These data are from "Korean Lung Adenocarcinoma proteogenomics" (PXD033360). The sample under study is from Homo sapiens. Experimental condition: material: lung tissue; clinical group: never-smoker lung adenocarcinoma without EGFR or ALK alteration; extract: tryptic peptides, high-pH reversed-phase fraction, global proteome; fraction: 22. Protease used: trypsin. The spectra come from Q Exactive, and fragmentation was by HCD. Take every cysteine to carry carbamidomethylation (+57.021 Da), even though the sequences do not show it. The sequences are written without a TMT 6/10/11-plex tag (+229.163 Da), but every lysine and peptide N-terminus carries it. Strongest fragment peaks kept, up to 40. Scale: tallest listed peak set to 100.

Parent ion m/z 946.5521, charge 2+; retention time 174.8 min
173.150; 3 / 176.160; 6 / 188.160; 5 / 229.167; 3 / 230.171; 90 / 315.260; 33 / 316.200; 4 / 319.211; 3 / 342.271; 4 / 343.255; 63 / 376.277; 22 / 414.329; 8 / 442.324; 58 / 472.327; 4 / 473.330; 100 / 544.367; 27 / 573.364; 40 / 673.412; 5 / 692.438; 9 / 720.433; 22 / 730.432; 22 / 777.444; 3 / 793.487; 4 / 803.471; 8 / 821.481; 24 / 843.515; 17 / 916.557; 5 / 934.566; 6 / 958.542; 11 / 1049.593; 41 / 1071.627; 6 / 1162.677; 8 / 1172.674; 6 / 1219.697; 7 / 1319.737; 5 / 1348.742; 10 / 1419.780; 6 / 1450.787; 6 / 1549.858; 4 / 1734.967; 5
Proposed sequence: IVMFTIDIGEAPK [high]
Modifications: only the fixed ones
Elemental formula: C82[13C]8H148N16[15N]2O23S
Theoretical neutral mass: 1891.0895 Da
Precursor error: +0.1 ppm
Share of listed intensity explained: 94%
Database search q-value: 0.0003
Source protein: Transmembrane emp24 domain-containing protein 2 (TMED2, Q15363)
Species: Homo sapiens
Precursor neutral mass: 1891.090 Da
Order not fixed by the main ion series: none
Ion assignments: 473.330 y2; 230.171 whole tag; 343.255 b1; 442.324 b2; 1049.593 b7; 573.364 b3; 315.260 a1; 544.367 y3; 821.481 b5; 730.432 y5; 720.433 b4; 376.277 y1; 843.515 y6; 958.542 y7; 1348.742 b10; 692.438 a4; 803.471 b5-18; 1162.677 b8; 414.329 a2; 1219.697 b9; 934.566 b6; 1419.780 b11; 1172.674 y9; 1071.627 y8; 1450.787 y11; 916.557 b6-18; 673.412 y4; 1319.737 y10; 793.487 a5; 1549.858 y12